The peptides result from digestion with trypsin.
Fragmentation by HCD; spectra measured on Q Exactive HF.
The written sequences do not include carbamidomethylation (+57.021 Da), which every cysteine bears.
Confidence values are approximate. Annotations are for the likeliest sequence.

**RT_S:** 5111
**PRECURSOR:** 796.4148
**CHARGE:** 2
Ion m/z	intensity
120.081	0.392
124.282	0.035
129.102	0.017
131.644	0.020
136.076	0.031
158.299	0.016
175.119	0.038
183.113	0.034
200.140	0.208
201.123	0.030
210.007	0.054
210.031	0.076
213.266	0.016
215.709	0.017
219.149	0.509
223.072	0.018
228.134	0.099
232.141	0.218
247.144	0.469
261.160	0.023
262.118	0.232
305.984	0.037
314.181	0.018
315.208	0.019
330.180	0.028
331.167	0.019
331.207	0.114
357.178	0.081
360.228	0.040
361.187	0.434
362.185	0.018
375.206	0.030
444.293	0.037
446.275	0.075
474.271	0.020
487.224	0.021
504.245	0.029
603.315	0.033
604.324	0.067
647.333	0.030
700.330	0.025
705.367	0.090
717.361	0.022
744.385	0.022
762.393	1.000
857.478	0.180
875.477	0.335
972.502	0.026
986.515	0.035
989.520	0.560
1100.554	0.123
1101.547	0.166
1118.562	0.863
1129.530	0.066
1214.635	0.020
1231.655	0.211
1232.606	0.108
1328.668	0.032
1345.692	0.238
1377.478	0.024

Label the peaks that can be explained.
y1 at 175.12, y2 at 232.14, y3 at 331.21, y4 at 444.29, y5 at 604.32, y6 at 705.37, y7 at 762.39, y8 at 875.48, y9 at 989.52, y10 at 1118.56, y11 at 1231.66, y12 at 1345.69, b2 at 247.14, b3 at 361.19, b4 at 474.27, b5 at 603.32, b6 at 717.36, y3-NH3 at 314.18, y7-H2O at 744.39, y9-NH3 at 972.50, y10-H2O at 1100.55, y10-NH3 at 1101.55, y12-NH3 at 1328.67, b6-NH3 at 700.33, a2 at 219.15, a4 at 446.28, internal NI-CO at 200.14, internal NI at 228.13, internal FN at 262.12, internal NIE at 357.18, internal FNI at 375.21, internal FNIE at 504.25, imm F at 120.08

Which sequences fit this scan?
VFNIENIGTCIVGR (very high)

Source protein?
Peptidase, M16 family (CD630_13200, Q18BI7), residues 393 to 406.

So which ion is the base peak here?
Ion: y7. m/z: 762.393. Corresponds to the last 7 residues (GTCIVGR), charge 1+.

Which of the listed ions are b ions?
b2, b3, b4, b5 and b6.

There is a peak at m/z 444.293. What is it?
m/z 444.293 is labelled y4, which refers to the last 4 residues (IVGR), charge 1+.